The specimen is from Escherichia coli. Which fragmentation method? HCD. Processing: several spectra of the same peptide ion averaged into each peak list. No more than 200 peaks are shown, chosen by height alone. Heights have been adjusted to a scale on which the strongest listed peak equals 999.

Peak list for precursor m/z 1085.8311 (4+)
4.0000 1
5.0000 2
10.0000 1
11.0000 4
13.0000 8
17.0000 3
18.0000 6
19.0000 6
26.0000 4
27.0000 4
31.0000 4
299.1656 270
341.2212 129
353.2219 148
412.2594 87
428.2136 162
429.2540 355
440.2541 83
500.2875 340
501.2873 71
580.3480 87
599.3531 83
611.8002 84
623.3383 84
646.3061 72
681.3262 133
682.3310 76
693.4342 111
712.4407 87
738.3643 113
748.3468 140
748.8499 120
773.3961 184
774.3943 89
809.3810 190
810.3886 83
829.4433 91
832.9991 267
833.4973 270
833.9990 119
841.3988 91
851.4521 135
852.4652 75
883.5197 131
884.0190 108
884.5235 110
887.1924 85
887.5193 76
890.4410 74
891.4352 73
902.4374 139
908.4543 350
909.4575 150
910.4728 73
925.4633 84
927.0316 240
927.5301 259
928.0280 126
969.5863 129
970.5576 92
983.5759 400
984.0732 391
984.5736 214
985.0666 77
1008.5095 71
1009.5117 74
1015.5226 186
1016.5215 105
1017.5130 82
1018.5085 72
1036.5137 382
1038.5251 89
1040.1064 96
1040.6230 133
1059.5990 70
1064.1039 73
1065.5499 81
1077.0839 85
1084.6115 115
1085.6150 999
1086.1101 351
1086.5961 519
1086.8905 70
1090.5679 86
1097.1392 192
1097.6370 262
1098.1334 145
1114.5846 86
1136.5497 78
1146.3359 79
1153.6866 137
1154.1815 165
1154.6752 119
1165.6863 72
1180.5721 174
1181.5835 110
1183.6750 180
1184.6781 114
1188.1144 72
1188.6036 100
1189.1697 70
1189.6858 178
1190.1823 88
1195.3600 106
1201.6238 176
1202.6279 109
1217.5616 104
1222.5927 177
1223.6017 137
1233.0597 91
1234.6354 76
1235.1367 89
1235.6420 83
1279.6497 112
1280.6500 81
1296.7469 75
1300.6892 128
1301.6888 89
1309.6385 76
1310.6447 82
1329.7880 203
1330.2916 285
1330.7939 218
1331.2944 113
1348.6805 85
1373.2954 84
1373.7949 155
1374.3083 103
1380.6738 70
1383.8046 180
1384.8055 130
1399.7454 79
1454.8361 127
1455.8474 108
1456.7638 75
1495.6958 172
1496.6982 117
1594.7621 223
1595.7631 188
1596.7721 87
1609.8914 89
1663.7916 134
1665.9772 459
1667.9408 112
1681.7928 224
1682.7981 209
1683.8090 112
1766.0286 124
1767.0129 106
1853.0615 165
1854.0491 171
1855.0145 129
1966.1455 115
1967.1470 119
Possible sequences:
1. IDDHTVQVQWSADVSPALALN[Deamidated]ILSTPIASIVDEKLVAPNAK - 99%
Mods: deamidation on N21
Fragment ions: 983.5759: y19++, 984.0732: y19++ iso1, 1036.5137: b9, 429.2540: y4, 908.4543: b8, 500.2875: y5, 833.4973: y16++ iso1, 832.9991: y16++, 927.5301: y18++ iso1, 927.0316: y18++, 1681.7928: b15, 1594.7621: b14, 984.5736: y19++ iso2, 1682.7981: b15 iso1, 809.3810: b7, 1595.7631: b14 iso1, 1383.8046: y13, 1183.6750: y11, 1189.6858: y23++, 1222.5927: b10, 1495.6958: b13, 1854.0491: y18 iso1, 1853.0615: y18, 1373.7949: y27++, 909.4575: b8 iso1, 353.2219: PALA internal, 748.3468: b13++, 1223.6017: b10 iso1, 1663.7916: b15-H2O, 681.3262: b6, 1040.6230: y20++ iso1, 883.5197: y17++, 1384.8055: y13 iso1, 969.5863: y9, 1454.8361: y14, 928.0280: y18++ iso2, 1766.0286: y17, 748.8499: b13++ iso1, 833.9990: y16++ iso2, 1967.1470: y19 iso1, 1496.6982: b13 iso1, 1966.1455: y19, 1184.6781: y11 iso1, 1279.6497: b24-NH3++, 1683.8090: b15 iso2, 884.5235: y17++ iso2, 884.0190: y17++ iso1, 1455.8474: y14 iso1, 1767.0129: y17 iso1, 1374.3083: y27++ iso1, 1188.6036: b22++ iso1, 1040.1064: y20++, 841.3988: b15++, 1190.1823: y23++ iso1, 712.4407: y7, 412.2594: y8-NH3++, 1596.7721: b14 iso2, 887.1924: y26+++, 611.8002: b10++, 925.4633: b17++, 810.3886: b7 iso1, 599.3531: y6, 1310.6447: b11 iso1, 1065.5499: b20-NH3++, 985.0666: y19++ iso3, 682.3310: b6 iso1, 887.5193: y26+++ iso1, 1309.6385: b11, 1296.7469: y12, 890.4410: b8-H2O, 910.4728: b8 iso2, 891.4352: b8-H2O iso1, 1165.6863: y11-H2O, 1188.1144: b22++, 646.3061: b11-H2O++, 1008.5095: b19-H2O++, 501.2873: y5 iso1, 1380.6738: b12